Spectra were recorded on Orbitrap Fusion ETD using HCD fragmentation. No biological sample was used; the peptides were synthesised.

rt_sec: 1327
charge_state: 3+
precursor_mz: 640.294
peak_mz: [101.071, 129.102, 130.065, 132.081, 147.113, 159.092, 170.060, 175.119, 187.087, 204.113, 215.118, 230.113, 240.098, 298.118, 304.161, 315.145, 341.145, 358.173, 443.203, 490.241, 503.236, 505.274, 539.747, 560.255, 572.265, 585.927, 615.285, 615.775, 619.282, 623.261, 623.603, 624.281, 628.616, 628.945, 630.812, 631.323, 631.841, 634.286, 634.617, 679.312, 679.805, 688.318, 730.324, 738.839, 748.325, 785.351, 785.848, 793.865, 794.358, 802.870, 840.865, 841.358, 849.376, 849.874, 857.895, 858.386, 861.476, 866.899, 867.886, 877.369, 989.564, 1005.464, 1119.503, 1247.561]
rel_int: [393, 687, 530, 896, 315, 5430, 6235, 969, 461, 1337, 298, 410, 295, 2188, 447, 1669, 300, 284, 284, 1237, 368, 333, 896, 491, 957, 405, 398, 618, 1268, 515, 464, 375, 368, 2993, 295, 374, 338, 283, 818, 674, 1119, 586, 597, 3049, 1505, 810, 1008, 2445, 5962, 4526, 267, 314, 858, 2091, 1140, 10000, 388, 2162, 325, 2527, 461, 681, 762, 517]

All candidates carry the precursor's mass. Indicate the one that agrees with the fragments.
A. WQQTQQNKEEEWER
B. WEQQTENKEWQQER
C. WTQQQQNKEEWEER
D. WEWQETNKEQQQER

Choice A, WQQTQQNKEEEWER.

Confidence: 99%
Peaks accounted for: {"101.071": "Q immonium", "159.092": "W immonium", "175.119": "y1", "230.113": "internal QT", "298.118": "b2-NH3", "304.161": "y2", "315.145": "b2", "358.173": "internal QQT", "443.203": "b3", "490.241": "y3", "503.236": "y7++", "560.255": "y8++", "615.285": "y9-H2O++", "615.775": "y9-NH3++", "619.282": "y4", "624.281": "y9++", "634.286": "p-H2O+++", "634.617": "p-NH3+++", "679.312": "y10-H2O++", "679.805": "y10-NH3++", "688.318": "y10++", "738.839": "y11++", "748.325": "y5", "793.865": "y12-H2O++", "794.358": "y12-NH3++", "802.870": "y12++", "857.895": "y13-H2O++", "858.386": "y13-NH3++", "866.899": "y13++", "877.369": "y6", "1005.464": "y7", "1119.503": "y8", "1247.561": "y9"}